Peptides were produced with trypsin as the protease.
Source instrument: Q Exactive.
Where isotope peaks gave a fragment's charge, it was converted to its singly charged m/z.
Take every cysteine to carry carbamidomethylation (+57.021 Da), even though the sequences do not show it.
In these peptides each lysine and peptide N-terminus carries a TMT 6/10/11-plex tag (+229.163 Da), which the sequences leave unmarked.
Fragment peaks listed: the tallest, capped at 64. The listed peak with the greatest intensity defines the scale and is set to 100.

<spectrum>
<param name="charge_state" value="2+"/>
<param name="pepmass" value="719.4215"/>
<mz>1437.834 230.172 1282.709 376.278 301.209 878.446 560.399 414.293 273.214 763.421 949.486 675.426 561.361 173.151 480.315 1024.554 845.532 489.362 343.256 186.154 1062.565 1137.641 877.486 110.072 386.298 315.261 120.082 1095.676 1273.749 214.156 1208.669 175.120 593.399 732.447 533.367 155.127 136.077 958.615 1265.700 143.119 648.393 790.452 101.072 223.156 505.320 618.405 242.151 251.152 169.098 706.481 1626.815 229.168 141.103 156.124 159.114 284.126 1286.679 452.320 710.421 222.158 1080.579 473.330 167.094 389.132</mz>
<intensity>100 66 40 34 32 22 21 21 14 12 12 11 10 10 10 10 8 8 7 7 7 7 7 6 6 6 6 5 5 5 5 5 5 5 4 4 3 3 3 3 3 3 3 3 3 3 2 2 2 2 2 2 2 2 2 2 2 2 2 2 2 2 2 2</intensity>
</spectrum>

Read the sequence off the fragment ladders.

Precursor record: m/z 719.4215 | charge 2+ | neutral mass 1436.828 Da.

y series, C-terminal end first, starting from the mass of water plus a proton (19.018):
y1 376.278: +357.260 = K(+229.16)
y2 489.362: +113.084 = L/I
y3 560.399: +71.037 = A
y4 675.426: +115.027 = D
y5 790.452: +115.026 = D
y6 877.486: +87.034 = S
y7 1024.554: +147.068 = F
y8 1137.641: +113.087 = L/I
Difference between MH+ and the last y ion: 300.19 = A with the terminal +229.16

b series from the N-terminal end, starting value H+ (1.007):
b1 301.209: +300.202 = A with the terminal +229.16
b2 414.293: +113.084 = L/I
b3 561.361: +147.068 = F
b4 648.393: +87.032 = S
b5 763.421: +115.028 = D
b6 878.446: +115.025 = D
b7 949.486: +71.040 = A
b8 1062.565: +113.079 = L/I
Subtract the last b ion from the whole peptide (MH+, less water): 357.26 = K(+229.16)

This spectrum was matched to ALFSDDAIK, which has a computed mass of 1436.828 Da. The steps do not tell L from I, so the letters chosen there are not shown by the ladders.

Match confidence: 99%
Interpreted peaks: 376.278 y1, 489.362 y2, 560.399 y3, 675.426 y4, 790.452 y5, 877.486 y6, 1024.554 y7, 1137.641 y8, 301.209 b1, 414.293 b2, 561.361 b3, 648.393 b4, 763.421 b5, 878.446 b6, 949.486 b7, 1062.565 b8, 273.214 a1, 386.298 a2, 533.367 a3, 710.421 p-H2O²⁺, 1437.834 p, 389.132 int(SDDA), 120.082 imm. F, 230.172 tag ion